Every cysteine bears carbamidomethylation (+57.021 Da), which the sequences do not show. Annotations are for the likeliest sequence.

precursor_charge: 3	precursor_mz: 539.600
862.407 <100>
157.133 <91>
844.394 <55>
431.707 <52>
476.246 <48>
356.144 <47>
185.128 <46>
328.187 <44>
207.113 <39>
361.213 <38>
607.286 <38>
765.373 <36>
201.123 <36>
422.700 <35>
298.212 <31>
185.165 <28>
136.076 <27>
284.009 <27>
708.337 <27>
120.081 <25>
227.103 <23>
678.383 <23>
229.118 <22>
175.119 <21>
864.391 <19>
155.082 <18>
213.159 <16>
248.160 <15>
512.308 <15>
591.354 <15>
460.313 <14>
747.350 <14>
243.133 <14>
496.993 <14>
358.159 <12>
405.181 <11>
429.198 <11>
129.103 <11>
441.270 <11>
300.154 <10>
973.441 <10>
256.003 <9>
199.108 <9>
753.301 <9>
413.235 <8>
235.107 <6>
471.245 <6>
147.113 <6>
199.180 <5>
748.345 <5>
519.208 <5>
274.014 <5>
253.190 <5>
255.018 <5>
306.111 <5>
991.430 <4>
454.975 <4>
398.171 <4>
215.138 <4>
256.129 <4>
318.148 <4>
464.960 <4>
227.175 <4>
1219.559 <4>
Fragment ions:
ion	m/z
y1 +R	175.119
y4 +DSV	476.246
y5 +M	607.286
y6 +T	708.337
y8 +PG	862.407
y8²⁺	431.707
y11 +DLE	1219.559
y7-H2O	747.350
y8-H2O	844.394
y8-H2O²⁺	422.700
y9-H2O	973.441
int. PGT	256.129
int. LVD	328.187
int. DLE	358.159
int. LVDL	441.270
Candidates, best first:
1. [+43.0058]-AALVDLEPGTMDSVR	99%
Mods: carbamylation on the N-terminus
Calculated mass: 1615.7876 Da
Protein's organism: Homo sapiens
Observed mass: 1615.778 Da
Order taken from the database: A1-V4, D5-E7, P8-G9, D12-V14

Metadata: Organism: Homo sapiens. The enzyme used for digestion was trypsin. Which fragmentation method? HCD.